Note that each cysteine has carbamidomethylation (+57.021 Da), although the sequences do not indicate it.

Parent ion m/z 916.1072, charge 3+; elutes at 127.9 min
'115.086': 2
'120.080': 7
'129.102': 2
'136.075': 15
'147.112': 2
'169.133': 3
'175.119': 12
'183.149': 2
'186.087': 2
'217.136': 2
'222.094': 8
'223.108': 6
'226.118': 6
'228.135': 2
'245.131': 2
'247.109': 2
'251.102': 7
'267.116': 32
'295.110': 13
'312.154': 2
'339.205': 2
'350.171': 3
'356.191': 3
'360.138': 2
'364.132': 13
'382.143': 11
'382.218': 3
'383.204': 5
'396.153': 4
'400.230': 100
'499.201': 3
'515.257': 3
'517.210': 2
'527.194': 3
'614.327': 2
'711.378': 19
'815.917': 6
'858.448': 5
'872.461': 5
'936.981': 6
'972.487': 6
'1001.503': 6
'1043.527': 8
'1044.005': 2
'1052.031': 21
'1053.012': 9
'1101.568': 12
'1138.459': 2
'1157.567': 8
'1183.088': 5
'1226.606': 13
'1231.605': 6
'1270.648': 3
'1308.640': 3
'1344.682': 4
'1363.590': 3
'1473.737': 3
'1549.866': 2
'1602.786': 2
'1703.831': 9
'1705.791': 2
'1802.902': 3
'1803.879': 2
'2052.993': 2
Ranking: unassigned
Neutral mass: 2745.300 Da

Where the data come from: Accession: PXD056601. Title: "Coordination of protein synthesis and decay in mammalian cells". Species: Mus musculus. The proteins underwent trypsin digestion. Acquisition: HCD on Orbitrap Exploris 480.